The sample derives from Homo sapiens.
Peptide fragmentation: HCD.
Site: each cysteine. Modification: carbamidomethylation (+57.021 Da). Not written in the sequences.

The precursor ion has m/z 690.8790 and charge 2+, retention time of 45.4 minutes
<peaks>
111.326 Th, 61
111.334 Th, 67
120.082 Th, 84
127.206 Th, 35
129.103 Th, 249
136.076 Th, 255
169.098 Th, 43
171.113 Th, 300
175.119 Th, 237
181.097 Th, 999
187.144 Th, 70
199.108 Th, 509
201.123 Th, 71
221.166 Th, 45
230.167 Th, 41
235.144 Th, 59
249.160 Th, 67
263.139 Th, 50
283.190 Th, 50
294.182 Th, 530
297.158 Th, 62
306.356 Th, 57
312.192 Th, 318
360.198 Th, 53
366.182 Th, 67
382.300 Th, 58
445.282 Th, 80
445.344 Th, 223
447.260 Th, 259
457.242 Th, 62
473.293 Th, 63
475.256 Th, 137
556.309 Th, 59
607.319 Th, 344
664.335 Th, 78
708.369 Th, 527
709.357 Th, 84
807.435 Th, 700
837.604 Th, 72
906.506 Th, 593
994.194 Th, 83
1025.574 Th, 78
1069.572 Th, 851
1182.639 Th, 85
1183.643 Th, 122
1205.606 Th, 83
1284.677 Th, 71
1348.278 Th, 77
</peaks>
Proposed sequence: PTIYVVTPTYAR
Chance of being right: 99%
Mods: none | Calculated mass: 1379.7449 Da | Intensity explained: 75% | Cleavages seen: 7 of 11 | Order not shown by the fragments: P1-T2, P8-A11
Peak annotations:
<peaks>
111.326 Th, 61 = ?
111.334 Th, 67 = ?
120.082 Th, 84 = ?
127.206 Th, 35 = ?
129.103 Th, 249 = ?
136.076 Th, 255 = Imm-Y
169.098 Th, 43 = ?
171.113 Th, 300 = a2
175.119 Th, 237 = y1
181.097 Th, 999 = b2-H2O
187.144 Th, 70 = ?
199.108 Th, 509 = b2
201.123 Th, 71 = int(VT)
221.166 Th, 45 = ?
230.167 Th, 41 = ?
235.144 Th, 59 = int(YV-CO)
249.160 Th, 67 = ?
263.139 Th, 50 = int(YV)
283.190 Th, 50 = ?
294.182 Th, 530 = b3-H2O
297.158 Th, 62 = ?
306.356 Th, 57 = ?
312.192 Th, 318 = b3
360.198 Th, 53 = ?
366.182 Th, 67 = ?
382.300 Th, 58 = ?
445.282 Th, 80 = ?
445.344 Th, 223 = ?
447.260 Th, 259 = a4
457.242 Th, 62 = b4-H2O
473.293 Th, 63 = ?
475.256 Th, 137 = b4
556.309 Th, 59 = b5-H2O
607.319 Th, 344 = y5
664.335 Th, 78 = ?
708.369 Th, 527 = y6
709.357 Th, 84 = ?
807.435 Th, 700 = y7
837.604 Th, 72 = ?
906.506 Th, 593 = y8
994.194 Th, 83 = ?
1025.574 Th, 78 = ?
1069.572 Th, 851 = y9
1182.639 Th, 85 = ?
1183.643 Th, 122 = ?
1205.606 Th, 83 = ?
1284.677 Th, 71 = ?
1348.278 Th, 77 = ?
</peaks>